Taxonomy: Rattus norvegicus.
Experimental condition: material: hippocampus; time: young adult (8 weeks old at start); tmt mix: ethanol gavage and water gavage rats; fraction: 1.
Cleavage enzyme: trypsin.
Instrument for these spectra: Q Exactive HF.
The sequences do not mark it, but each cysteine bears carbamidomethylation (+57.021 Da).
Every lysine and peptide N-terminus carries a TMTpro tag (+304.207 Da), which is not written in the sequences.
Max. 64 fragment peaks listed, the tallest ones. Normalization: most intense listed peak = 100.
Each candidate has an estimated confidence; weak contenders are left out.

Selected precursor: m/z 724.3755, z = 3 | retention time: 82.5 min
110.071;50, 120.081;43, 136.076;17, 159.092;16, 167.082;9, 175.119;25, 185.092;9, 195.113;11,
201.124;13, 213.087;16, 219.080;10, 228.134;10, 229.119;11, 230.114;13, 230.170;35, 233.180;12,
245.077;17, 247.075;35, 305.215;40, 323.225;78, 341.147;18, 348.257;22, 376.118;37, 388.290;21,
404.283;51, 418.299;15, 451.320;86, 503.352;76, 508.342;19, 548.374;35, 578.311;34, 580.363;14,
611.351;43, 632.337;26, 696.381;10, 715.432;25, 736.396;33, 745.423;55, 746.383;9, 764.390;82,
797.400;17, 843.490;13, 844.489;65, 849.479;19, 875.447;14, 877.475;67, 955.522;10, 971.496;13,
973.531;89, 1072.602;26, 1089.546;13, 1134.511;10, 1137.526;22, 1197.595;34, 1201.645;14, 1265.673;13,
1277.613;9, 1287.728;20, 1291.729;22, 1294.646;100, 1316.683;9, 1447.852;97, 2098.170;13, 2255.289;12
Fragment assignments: 451.320 = y1 | 611.351 = y2 | 971.496 = y5 | 1197.595 = y7 | 1294.646 = y8 | 578.311 = b3 | 764.390 = b4 | 877.475 = b5 | 1277.613 = y8-NH3 | 746.383 = b4-H2O | 736.396 = a4 | 849.479 = a5 | 159.092 = immonium W | 305.215 = tag ion
Sequences that fit:
  EGSWIPPESCLCK 0.99
Modified residues: only the fixed ones
Error: -0.1 ppm
Bonds covered: 7 of 12
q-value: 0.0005
Order not shown by the fragments: E1-S3, P7-E8, S9-L11